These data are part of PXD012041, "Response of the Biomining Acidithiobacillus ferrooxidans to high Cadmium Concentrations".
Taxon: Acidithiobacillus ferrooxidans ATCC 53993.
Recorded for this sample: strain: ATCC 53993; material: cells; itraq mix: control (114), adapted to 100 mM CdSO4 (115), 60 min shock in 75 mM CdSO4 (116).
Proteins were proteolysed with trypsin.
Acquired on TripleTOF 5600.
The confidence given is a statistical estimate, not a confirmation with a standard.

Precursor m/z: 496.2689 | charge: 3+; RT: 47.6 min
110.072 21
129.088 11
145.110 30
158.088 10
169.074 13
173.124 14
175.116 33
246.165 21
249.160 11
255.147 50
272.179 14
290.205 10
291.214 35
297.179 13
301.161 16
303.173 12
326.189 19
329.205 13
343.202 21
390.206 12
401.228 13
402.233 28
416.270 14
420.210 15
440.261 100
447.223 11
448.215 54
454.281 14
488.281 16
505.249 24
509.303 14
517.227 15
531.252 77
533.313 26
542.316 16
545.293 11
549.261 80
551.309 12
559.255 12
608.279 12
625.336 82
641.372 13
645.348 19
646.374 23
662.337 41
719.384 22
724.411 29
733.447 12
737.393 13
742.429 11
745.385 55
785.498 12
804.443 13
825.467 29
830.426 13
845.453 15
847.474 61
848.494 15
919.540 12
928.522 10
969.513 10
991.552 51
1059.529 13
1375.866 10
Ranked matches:
* (itraq4)-SSETITVGQPAPR [99%]
Modifications: an iTRAQ 4-plex tag on the N-terminus; Molecular formula: C60[13C]3H107N18[15N]O22; Monoisotopic mass: 1485.7909 Da; Matched intensity: 44%; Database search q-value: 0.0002; Organism: Acidithiobacillus ferrooxidans; Measured neutral mass: 1485.785 Da; Residues whose order the peaks leave open: S1-E3, G8-Q9, P10-P12
Fragment assignments:
110.072 21 none
129.088 11 none
145.110 30 whole tag
158.088 10 none
169.074 13 none
173.124 14 none
175.116 33 y1
246.165 21 none
249.160 11 none
255.147 50 y2-NH3
272.179 14 none
290.205 10 none
291.214 35 none
297.179 13 none
301.161 16 b2-H2O
303.173 12 none
326.189 19 none
329.205 13 none
343.202 21 none
390.206 12 none
401.228 13 none
402.233 28 none
416.270 14 none
420.210 15 none
440.261 100 y4
447.223 11 none
448.215 54 b3
454.281 14 none
488.281 16 none
505.249 24 none
509.303 14 none
517.227 15 none
531.252 77 b4-H2O
533.313 26 none
542.316 16 none
545.293 11 none
549.261 80 b4
551.309 12 none
559.255 12 none
608.279 12 none
625.336 82 y6
641.372 13 none
645.348 19 none
646.374 23 none
662.337 41 b5
719.384 22 none
724.411 29 y7
733.447 12 none
737.393 13 none
742.429 11 none
745.385 55 b6-H2O
785.498 12 none
804.443 13 none
825.467 29 y8
830.426 13 none
845.453 15 none
847.474 61 none
848.494 15 none
919.540 12 none
928.522 10 none
969.513 10 none
991.552 51 none
1059.529 13 none
1375.866 10 none